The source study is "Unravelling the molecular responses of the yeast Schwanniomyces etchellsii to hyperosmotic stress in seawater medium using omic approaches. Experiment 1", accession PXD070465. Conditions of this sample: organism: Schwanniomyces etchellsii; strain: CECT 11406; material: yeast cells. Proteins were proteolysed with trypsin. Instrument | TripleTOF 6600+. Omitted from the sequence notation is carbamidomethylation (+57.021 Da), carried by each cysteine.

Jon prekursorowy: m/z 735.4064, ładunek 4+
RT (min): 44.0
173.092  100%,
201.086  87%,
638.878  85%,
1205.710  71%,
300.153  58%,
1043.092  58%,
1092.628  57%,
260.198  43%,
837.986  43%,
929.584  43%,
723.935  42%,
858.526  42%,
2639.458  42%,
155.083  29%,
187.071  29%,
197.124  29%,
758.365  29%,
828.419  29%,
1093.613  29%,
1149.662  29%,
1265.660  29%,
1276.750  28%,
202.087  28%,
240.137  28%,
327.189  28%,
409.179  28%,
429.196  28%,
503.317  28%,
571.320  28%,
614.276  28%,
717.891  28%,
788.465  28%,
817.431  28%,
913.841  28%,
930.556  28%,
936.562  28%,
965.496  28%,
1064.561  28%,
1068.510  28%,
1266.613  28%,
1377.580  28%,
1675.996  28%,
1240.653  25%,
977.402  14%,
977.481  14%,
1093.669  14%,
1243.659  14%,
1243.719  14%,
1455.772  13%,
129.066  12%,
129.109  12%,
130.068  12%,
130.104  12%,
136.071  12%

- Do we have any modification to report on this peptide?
  Modifications to report: none.

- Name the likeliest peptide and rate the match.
  AEVGELEKPDPVVEGLAIYAELIKDIK
Confidence: very strong, 99%

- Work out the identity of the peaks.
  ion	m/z
y2 +IK	260.20
y4 +KD	503.32
y7 +ELI	858.53
y9 +YA	1092.63
y10 +I	1205.71
y11 +A	1276.75
y11^2	638.88
y13^2 +GL	723.94
y15^2 +VE	837.99
y24	2639.46
b2 +AE	201.09
b3 +V	300.15
b10	1068.51
a2	173.09
internal-GE	187.07
internal-GELE	429.20

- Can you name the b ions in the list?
  b2, b3 and b10.

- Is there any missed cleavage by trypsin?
  n = 1; after K24.